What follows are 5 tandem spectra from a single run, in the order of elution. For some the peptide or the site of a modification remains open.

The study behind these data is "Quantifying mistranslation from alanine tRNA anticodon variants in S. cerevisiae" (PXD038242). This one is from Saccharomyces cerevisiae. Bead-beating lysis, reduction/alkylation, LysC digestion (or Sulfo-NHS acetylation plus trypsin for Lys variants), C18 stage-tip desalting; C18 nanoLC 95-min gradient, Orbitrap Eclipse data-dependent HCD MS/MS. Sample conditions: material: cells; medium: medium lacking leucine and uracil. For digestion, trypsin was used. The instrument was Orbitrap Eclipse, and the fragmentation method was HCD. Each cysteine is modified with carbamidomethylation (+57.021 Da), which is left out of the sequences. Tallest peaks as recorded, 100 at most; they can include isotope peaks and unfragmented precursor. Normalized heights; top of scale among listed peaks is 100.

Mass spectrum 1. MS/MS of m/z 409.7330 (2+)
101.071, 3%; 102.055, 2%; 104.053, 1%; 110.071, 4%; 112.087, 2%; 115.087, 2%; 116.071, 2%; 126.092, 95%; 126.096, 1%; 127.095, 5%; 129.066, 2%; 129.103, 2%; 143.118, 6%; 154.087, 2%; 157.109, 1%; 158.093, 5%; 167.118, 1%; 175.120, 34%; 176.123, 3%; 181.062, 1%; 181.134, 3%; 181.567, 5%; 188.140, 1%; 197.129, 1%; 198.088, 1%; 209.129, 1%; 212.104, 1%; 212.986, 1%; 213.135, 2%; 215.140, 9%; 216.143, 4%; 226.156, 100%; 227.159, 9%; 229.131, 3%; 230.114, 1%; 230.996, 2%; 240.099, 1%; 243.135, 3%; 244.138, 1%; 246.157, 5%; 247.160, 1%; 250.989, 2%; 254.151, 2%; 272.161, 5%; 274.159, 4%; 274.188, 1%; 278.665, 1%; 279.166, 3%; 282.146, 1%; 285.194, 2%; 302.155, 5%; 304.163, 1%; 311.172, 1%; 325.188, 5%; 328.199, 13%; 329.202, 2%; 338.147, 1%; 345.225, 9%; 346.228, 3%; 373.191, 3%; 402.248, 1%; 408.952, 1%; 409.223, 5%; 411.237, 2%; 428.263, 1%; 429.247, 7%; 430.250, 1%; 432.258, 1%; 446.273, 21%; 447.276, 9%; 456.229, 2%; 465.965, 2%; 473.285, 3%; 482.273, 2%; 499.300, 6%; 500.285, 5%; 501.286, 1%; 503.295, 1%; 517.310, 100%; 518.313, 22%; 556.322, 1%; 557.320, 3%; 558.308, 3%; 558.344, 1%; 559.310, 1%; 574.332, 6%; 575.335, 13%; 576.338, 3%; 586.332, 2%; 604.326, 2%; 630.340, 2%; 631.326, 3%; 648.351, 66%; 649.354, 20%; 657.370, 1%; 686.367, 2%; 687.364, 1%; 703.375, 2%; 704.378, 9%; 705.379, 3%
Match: MVAATK[Acetyl]R
Confidence: low
Next best: -
Fragment ions: 104.053 -> Imm-M, 112.087 -> Imm-R-NH3, 126.092 -> Imm-K(ac)-NH3, 127.095 -> Imm-K(ac)-NH3 isotope, 143.118 -> Imm-K(ac), 157.109 -> y1-H2O, 158.093 -> y1-NH3, 175.120 -> y1, 176.123 -> y1 isotope, 274.159 -> a3, 302.155 -> b3, 328.199 -> y2-NH3, 329.202 -> y2-NH3 isotope, 345.225 -> y2, 346.228 -> y2 isotope, 373.191 -> b4, 428.263 -> y3-H2O, 429.247 -> y3-NH3, 430.250 -> y3-NH3 isotope, 446.273 -> y3, 447.276 -> y3 isotope, 456.229 -> b5-H2O, 499.300 -> y4-H2O, 500.285 -> y4-NH3, 501.286 -> y4-NH3 isotope, 517.310 -> y4, 518.313 -> y4 isotope

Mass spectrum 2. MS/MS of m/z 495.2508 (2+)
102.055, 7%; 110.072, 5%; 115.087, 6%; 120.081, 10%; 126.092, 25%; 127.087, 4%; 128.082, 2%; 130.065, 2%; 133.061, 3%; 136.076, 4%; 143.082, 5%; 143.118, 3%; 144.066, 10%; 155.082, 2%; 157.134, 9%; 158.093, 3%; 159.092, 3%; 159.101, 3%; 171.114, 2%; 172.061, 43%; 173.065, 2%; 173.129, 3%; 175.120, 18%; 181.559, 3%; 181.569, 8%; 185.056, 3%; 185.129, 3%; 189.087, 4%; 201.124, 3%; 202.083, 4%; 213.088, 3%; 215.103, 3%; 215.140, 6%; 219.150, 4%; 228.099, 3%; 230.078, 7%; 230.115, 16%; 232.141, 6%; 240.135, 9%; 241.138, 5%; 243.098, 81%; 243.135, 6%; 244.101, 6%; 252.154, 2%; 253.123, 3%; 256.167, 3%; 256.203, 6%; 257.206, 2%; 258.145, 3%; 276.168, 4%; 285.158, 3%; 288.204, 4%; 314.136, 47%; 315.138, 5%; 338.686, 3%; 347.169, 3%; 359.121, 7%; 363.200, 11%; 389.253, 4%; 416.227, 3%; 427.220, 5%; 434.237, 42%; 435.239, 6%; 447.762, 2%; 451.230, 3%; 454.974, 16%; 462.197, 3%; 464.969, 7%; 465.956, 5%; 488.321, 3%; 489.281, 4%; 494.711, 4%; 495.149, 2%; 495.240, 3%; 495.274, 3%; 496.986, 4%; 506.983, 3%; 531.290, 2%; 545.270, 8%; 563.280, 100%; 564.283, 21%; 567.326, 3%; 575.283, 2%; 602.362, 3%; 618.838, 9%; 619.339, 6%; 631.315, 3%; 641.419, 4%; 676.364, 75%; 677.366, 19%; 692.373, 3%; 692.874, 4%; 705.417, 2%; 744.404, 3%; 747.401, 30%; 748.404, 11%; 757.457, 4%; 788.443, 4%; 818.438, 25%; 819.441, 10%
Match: not identified

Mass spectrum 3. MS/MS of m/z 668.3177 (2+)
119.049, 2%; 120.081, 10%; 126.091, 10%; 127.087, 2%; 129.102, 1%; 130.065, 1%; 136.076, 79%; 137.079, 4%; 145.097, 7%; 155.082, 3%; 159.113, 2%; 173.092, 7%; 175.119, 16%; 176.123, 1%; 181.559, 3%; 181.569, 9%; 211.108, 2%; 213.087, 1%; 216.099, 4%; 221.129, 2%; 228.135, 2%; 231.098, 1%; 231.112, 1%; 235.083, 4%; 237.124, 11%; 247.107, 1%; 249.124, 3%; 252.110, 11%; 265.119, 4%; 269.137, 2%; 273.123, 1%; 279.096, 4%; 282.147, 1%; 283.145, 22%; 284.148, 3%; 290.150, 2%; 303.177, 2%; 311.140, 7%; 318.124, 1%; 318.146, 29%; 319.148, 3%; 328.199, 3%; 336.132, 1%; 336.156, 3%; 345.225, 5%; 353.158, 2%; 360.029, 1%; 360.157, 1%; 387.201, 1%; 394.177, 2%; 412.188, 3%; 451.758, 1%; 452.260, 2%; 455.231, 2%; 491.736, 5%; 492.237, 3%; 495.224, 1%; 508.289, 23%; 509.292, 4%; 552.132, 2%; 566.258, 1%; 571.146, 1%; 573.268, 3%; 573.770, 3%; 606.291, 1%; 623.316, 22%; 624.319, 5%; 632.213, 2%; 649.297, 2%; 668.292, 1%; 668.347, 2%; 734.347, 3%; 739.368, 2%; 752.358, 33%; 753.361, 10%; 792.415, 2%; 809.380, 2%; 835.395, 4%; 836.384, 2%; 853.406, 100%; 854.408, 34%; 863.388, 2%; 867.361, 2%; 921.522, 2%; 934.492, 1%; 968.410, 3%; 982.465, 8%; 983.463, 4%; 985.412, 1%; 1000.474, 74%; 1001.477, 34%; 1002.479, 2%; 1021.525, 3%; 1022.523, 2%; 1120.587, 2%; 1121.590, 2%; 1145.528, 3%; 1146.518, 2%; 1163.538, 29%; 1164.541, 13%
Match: unassigned

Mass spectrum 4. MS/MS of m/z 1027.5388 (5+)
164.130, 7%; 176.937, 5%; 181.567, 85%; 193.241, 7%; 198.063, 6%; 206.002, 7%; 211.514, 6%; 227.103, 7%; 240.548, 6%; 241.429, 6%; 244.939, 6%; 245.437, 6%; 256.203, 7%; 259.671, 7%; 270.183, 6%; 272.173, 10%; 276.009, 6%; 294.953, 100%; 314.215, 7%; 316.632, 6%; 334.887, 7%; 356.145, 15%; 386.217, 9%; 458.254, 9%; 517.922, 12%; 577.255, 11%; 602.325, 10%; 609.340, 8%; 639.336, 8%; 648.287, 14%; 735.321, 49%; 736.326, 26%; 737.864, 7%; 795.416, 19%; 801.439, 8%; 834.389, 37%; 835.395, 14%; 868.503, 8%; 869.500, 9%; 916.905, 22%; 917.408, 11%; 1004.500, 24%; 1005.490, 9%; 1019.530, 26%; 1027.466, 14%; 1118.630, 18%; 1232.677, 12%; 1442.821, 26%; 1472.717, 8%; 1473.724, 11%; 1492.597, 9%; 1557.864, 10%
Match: no confident match

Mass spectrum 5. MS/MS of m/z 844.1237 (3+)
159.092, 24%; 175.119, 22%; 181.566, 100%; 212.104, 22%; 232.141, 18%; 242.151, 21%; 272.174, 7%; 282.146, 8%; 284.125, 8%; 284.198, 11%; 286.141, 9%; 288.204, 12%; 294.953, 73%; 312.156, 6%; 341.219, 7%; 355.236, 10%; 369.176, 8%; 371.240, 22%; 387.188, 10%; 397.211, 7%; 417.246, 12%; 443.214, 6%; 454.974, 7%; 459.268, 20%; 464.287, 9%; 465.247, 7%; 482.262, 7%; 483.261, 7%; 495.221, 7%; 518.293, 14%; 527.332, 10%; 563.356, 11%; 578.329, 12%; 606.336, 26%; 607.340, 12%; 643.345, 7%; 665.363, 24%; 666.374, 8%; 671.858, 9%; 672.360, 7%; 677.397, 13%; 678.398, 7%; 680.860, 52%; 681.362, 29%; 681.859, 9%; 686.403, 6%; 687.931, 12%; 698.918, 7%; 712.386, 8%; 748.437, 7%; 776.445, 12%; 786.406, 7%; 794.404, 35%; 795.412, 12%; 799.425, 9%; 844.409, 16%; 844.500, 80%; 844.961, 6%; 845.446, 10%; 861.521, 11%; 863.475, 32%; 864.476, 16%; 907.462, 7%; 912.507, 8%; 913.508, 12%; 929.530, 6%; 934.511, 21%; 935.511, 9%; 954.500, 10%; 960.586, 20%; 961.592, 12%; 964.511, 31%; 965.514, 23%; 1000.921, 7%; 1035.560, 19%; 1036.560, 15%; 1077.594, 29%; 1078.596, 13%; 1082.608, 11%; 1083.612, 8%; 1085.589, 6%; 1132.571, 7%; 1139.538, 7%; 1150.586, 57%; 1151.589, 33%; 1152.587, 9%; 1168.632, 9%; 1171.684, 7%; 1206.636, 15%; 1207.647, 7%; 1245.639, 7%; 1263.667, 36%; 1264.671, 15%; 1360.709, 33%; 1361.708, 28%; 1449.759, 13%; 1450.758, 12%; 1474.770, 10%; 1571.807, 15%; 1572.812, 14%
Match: not identified